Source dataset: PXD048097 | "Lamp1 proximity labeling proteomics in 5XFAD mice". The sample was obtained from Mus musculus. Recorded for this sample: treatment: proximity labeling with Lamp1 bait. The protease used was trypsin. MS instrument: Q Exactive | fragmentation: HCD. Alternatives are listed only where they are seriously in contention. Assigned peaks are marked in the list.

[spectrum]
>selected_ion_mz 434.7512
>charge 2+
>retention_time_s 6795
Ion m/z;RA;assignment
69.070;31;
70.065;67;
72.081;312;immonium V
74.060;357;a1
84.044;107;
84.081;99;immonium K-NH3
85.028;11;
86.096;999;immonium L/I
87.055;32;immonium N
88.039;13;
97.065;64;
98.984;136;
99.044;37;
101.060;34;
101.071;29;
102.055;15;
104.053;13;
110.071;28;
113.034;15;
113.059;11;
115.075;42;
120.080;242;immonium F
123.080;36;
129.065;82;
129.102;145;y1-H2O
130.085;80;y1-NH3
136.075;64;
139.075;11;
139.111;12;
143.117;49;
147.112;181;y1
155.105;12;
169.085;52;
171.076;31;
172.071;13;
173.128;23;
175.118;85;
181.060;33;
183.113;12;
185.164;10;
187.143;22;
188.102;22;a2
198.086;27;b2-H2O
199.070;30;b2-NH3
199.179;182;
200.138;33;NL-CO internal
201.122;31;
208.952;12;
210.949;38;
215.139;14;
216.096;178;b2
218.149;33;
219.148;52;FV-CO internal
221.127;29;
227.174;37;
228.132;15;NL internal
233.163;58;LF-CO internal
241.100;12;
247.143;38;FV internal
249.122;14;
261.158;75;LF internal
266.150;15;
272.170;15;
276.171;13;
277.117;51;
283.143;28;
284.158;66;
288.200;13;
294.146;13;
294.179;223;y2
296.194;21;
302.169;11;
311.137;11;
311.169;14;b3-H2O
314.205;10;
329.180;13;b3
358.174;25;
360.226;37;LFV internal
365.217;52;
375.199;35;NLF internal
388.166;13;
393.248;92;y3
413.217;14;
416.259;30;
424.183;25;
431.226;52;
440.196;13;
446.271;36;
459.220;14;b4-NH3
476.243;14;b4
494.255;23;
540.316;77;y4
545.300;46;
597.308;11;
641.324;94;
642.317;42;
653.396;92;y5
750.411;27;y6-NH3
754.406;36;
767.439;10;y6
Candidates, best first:
1. TNLFVFK: 95%
2. TNIFVFK: 5%
Leucine and isoleucine cannot be told apart here.
Monoisotopic mass: 867.4854 Da
Intensity explained: 60%
Bond coverage: 6 of 6
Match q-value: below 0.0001
Observed mass: 867.488 Da